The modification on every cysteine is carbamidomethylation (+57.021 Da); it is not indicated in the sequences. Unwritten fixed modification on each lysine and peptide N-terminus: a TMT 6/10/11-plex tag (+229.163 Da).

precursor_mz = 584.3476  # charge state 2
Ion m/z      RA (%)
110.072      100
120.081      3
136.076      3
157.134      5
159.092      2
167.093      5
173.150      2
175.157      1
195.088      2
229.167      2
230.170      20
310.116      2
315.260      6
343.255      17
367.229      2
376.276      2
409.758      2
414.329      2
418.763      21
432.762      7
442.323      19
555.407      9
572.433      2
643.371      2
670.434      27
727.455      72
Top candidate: LVIDGHAIT (very high, 98%)
PTMs: only the fixed ones
Formula: C50[13C]4H91N12[15N]O15
Calculated mass: 1166.6862 Da
Mass error: -4.8 ppm
Matched intensity: 85%
Bonds covered: 6 of 8
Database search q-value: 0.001
Protein match: Glyceraldehyde-3-phosphate dehydrogenase (gapdh, Q5XJ10)
Protein's organism: Danio rerio
Measured neutral mass: 1166.681 Da
Peptide ends: one end was not made by the enzyme
Stretches of unproven order: A7-T9
Matched peaks:
110.07 → imm(H)
167.09 → internal-GH-CO
195.09 → internal-GH
230.17 → whole tag
310.12 → internal-DGH
315.26 → a(1)
343.26 → b(1)
414.33 → a(2)
432.76 → b(6)++
442.32 → b(2)
555.41 → b(3)
670.43 → b(4)
727.46 → b(5)

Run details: Sample origin: Danio rerio. Experimental condition: material: liver; time: 21 days exposure. Enzymatic digestion was performed using trypsin. Mass spectrometer used: Q Exactive.